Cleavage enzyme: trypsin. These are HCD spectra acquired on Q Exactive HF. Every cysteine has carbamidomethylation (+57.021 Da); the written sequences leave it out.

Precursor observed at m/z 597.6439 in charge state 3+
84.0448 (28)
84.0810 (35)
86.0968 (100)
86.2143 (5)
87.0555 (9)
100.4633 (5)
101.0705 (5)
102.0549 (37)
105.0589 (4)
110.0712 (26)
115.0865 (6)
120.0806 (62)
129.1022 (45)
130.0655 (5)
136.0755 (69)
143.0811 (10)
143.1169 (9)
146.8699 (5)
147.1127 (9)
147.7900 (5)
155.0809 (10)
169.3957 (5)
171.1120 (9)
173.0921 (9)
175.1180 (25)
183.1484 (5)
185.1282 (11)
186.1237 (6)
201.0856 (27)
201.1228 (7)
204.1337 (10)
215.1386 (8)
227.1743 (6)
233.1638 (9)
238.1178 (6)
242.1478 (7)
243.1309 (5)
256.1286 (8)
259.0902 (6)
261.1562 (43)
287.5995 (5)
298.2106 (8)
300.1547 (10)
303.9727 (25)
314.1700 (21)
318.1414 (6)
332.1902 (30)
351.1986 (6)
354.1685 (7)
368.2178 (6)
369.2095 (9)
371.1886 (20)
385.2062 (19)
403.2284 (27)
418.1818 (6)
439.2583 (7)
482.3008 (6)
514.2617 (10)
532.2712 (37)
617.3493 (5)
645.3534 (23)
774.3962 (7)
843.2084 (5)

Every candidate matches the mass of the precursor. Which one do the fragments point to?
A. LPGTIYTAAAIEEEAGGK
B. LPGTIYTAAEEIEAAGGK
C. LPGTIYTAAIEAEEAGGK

B fits best. Matched b and y ions per candidate: 7 for A, 10 for B and 7 for C.

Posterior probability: 0.99
Peak labels:
- immonium E-H2O, 84.0448
- immonium K-NH3, 84.0810
- immonium L/I, 86.0968
- immonium E, 102.0549
- y1-H2O, 129.1022
- immonium Y, 136.0755
- y1, 147.1127
- a2, 183.1484
- y2-H2O, 186.1237
- y2, 204.1337
- internal-PGT-H2O, 238.1178
- internal-PGT, 256.1286
- y3, 261.1562
- internal-IEA, 314.1700
- y4, 332.1902
- b4-H2O, 351.1986
- b4, 369.2095
- internal-IEAA, 385.2062
- y5, 403.2284
- b5, 482.3008
- y6-H2O, 514.2617
- y6, 532.2712
- b6, 645.3534
- y8, 774.3962